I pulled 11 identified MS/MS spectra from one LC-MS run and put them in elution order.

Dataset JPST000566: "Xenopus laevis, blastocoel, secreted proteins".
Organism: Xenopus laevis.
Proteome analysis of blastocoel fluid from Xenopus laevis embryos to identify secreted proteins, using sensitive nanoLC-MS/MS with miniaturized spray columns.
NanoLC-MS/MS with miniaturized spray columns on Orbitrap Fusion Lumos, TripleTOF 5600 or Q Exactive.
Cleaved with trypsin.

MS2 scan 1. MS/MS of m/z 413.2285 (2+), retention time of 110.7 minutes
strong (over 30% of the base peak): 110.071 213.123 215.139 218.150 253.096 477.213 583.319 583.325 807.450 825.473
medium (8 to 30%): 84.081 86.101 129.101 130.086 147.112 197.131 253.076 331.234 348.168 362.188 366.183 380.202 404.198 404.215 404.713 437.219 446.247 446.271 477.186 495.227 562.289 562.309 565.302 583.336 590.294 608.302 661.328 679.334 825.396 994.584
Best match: ELHDIAK (99%)
Monoisotopic mass: 824.4392 Da
Identified fragments: 84.081 imm K-NH3, 110.071 imm H, 129.101 y1-H2O, 130.086 y1-NH3, 147.112 y1, 215.139 a2, 218.150 y2, 253.096 internal HD, 331.234 y3, 362.188 b3-H2O, 366.183 internal LHD, 404.215 prec-H2O++, 404.713 prec-NH3++, 437.219 internal HDIA, 477.213 b4-H2O, 495.227 b4, 565.302 y5-H2O, 583.319 y5, 590.294 b5-H2O, 608.302 b5, 661.328 b6-H2O, 679.334 b6

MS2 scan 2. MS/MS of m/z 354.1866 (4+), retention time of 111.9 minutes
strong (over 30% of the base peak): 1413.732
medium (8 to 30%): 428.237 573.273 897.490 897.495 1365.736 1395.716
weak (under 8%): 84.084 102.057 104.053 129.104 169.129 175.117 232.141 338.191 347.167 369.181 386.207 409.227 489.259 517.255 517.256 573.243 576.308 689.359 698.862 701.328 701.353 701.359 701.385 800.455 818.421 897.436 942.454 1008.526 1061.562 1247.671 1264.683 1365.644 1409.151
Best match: MKQEPVKPEDGR (99%)
Monoisotopic mass: 1412.7082 Da
Identified fragments: 84.084 imm K-NH3, 102.057 imm E, 104.053 imm M, 175.117 y1, 232.141 y2, 347.167 y3, 386.207 internal KQE, 428.237 y11+++, 489.259 a4, 517.255 b4, 573.273 y5, 701.359 y6, 800.455 y7, 897.490 y8, 1008.526 y9-H2O, 1264.683 y11-H2O, 1413.732 prec

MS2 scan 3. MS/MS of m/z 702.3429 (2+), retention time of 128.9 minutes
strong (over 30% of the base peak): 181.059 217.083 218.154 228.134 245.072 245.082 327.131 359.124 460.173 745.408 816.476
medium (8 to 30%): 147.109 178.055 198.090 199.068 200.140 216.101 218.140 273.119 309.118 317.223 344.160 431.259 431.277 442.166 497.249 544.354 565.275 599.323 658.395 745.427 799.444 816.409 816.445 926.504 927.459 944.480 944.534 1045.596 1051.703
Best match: DENTQASNLNVAK (99%)
Monoisotopic mass: 1402.6688 Da
Identified fragments: 147.109 y1, 198.090 internal NT-H2O, 200.140 y2-H2O, 216.101 internal NT, 217.083 a2, 218.154 y2, 228.134 internal NL, 245.072 b2, 273.119 internal ASN, 317.223 y3, 344.160 internal NTQ, 359.124 b3, 431.259 y4, 442.166 b4-H2O, 460.173 b4, 544.354 y5, 658.395 y6, 745.427 y7, 799.444 y8-NH3, 816.445 y8, 926.504 y9-H2O, 927.459 y9-NH3, 944.534 y9, 1045.596 y10

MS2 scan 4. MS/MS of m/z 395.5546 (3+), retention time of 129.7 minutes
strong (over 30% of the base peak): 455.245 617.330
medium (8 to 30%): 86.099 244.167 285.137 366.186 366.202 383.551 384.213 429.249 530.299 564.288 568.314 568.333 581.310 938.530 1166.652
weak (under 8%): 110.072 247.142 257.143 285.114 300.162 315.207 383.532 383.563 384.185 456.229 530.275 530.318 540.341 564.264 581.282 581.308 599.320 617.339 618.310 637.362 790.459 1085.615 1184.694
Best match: HFVALSTNAPK (99%)
Monoisotopic mass: 1183.6350 Da
Identified fragments: 86.099 imm L/I, 110.072 imm H, 244.167 y2, 247.142 internal FV, 257.143 a2, 285.137 b2, 300.162 y6-H2O++, 315.207 y3, 366.202 b3-H2O, 384.213 b3, 429.249 y4, 455.245 b4, 530.299 y5, 540.341 a5, 568.333 b5, 599.320 y6-H2O, 617.330 y6, 637.362 b6-H2O

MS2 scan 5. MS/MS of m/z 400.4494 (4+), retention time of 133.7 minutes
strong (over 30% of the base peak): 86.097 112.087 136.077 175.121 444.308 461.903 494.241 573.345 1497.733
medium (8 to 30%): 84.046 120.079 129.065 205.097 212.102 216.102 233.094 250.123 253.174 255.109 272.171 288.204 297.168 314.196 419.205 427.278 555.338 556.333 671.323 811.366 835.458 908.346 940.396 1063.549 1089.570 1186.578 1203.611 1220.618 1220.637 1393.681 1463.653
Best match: TNYNDRFDEIRR (99%)
Monoisotopic mass: 1597.7597 Da
Identified fragments: 84.046 imm E-H2O, 86.097 imm L/I, 112.087 imm R-NH3, 120.079 imm F, 136.077 imm Y, 175.121 y1, 216.102 b2, 314.196 y2-NH3, 419.205 internal DRF, 427.278 y3-NH3, 444.308 y3, 461.903 y10+++, 555.338 y4-H2O, 556.333 y4-NH3, 573.345 y4, 835.458 y6, 1089.570 y8-NH3, 1203.611 y9-NH3, 1220.618 y9, 1497.733 y11

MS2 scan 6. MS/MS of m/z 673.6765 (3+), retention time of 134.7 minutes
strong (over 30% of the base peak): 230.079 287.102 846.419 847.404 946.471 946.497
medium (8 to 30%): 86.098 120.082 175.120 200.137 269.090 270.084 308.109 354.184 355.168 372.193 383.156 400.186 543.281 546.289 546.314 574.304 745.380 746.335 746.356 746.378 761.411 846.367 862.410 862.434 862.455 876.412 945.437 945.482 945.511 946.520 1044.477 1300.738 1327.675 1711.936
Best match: FC[+57.0215]GPEKPEVITSQGNTVR (90%)
Monoisotopic mass: 2017.9891 Da
Identified fragments: 86.098 imm L/I, 120.082 imm F, 175.120 y1, 308.109 b2, 372.193 y7-H2O++, 400.186 b7-NH3++, 546.289 y5, 761.411 y7, 862.434 y8, 945.437 b8, 1044.477 b9, 1300.738 y12, 1327.675 b12-H2O, 1711.936 y16
Probably mixed in: DNGIVTGNGNLDR, 2+, precursor 672.84. Ions: 230.079 b2, 287.102 b3, 574.304 y5, 846.419 y8, 945.482 y9

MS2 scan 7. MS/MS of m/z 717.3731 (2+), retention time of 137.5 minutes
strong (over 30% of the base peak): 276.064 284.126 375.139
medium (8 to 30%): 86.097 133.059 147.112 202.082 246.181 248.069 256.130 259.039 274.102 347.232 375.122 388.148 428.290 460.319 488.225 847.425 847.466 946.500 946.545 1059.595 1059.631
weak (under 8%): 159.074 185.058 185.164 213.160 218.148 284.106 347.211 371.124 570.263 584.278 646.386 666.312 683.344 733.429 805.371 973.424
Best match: DC[+57.0215]VIVNSGEITVK (99%)
Monoisotopic mass: 1432.7232 Da
Identified fragments: 86.097 imm L/I, 147.112 y1, 185.164 internal VI-CO, 202.082 internal NS, 213.160 internal VI, 246.181 y2, 248.069 a2, 274.102 internal SGE, 276.064 b2, 347.232 y3, 375.139 b3, 388.148 internal NSGE, 460.319 y4, 488.225 b4, 646.386 y6, 683.344 b6-H2O, 733.429 y7, 847.466 y8, 946.500 y9, 1059.595 y10

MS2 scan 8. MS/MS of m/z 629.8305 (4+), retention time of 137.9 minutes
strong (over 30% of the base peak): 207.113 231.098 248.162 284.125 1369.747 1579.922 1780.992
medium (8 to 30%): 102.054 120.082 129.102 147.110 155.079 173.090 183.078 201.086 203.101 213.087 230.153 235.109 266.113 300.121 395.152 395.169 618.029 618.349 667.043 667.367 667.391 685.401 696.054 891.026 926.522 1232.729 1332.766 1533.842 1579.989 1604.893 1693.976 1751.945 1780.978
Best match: EATESFASNPIHYRPVAVALDTK (98%)
Monoisotopic mass: 2515.2707 Da
Identified fragments: 102.054 a1, 120.082 imm F, 129.102 y1-H2O, 147.110 y1, 173.090 a2, 183.078 b2-H2O, 201.086 b2, 207.113 internal SF-CO, 213.087 internal TE-H2O, 230.153 y2-H2O, 231.098 internal TE, 235.109 internal SF, 248.162 y2, 284.125 b3-H2O, 618.029 y17+++, 667.043 y18+++, 667.367 y18+++ 13C, 685.401 y12++, 696.054 y19+++, 891.026 y16++, 926.522 y17++, 1232.729 y11, 1369.747 y12, 1579.922 y14, 1693.976 y15, 1780.978 y16

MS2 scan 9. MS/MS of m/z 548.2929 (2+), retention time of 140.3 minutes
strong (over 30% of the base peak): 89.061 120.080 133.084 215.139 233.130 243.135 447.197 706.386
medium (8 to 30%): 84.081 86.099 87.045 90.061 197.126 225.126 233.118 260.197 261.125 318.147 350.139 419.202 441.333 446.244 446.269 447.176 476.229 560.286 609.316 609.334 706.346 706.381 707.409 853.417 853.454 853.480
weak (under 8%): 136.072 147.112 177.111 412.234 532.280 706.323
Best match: ELFPYGELK (99%)
Monoisotopic mass: 1094.5648 Da
Identified fragments: 84.081 imm K-NH3, 86.099 imm L/I, 120.080 imm F, 147.112 y1, 215.139 a2, 225.126 b2-H2O, 243.135 b2, 260.197 y2, 318.147 internal PYG, 350.139 internal YGE, 446.269 y4, 609.316 y5, 706.381 y6, 853.454 y7

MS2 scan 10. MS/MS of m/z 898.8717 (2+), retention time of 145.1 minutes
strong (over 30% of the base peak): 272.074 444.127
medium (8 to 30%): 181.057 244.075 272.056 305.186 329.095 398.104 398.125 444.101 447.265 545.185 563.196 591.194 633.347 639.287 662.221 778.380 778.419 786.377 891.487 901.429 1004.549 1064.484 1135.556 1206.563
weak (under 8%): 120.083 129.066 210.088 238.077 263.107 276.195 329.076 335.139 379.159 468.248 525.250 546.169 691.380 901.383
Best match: [-17.0265]-QC[+57.0215]GDFAAYDFNGYGTK (99%)
Monoisotopic mass: 1795.7148 Da
Identified fragments: 120.083 imm F, 244.075 a2, 263.107 internal DF, 272.074 b2, 305.186 y3, 329.095 b3, 335.139 internal NGY, 444.127 b4, 468.248 y4, 563.196 a5, 591.194 b5, 662.221 b6, 786.377 y7, 901.383 y8, 1064.484 y9, 1135.556 y10, 1206.563 y11

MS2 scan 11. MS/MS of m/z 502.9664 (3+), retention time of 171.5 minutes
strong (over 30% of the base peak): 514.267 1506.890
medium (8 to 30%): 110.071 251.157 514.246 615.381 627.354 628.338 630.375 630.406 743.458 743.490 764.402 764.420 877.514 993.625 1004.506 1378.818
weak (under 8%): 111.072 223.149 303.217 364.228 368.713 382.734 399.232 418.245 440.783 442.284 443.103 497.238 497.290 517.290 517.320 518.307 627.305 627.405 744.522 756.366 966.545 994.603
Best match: RIEDIHLLVDRK (99%)
Monoisotopic mass: 1505.8678 Da
Identified fragments: 110.071 imm H, 251.157 internal IH, 303.217 y2, 399.232 b3, 418.245 y3, 440.783 y7++, 497.238 b4-NH3, 497.290 prec-NH3+++, 514.267 b4, 517.320 y4, 627.354 b5, 630.406 y5, 743.490 y6, 764.402 b6, 877.514 b7, 993.625 y8, 1506.890 prec